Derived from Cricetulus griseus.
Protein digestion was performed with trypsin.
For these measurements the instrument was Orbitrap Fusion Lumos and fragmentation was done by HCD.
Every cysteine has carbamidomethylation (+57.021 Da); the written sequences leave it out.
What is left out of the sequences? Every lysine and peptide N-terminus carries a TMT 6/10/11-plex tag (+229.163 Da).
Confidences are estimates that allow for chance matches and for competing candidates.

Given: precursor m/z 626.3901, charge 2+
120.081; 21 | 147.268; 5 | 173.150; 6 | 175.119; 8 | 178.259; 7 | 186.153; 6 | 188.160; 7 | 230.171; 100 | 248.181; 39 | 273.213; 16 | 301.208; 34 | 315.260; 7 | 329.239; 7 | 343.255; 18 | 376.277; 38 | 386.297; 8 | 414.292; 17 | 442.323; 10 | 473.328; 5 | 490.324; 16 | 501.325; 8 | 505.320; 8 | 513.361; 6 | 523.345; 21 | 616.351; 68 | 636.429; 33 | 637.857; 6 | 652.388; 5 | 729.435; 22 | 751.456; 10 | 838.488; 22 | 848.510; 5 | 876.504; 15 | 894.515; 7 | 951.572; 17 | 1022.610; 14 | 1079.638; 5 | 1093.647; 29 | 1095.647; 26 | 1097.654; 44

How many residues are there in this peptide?
7 residues in total.

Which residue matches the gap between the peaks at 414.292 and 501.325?
Observed difference: 87.033. Matching residue: serine (S). Residue mass: 87.032.

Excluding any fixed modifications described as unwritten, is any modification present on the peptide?
Nope.

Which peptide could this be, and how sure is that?
ALSDLFK
Posterior probability: 99%

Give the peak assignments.
120.081: Imm-F; 230.171: tag ion; 273.213: a1; 301.208: b1; 376.277: y1; 386.297: a2; 414.292: b2; 473.328: a3; 501.325: b3; 523.345: y2; 616.351: b4; 636.429: y3; 729.435: b5; 751.456: y4; 838.488: y5; 848.510: a6; 876.504: b6; 951.572: y6

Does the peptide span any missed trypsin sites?
None were missed.

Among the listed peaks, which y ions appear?
y1, y2, y3, y4, y5 and y6.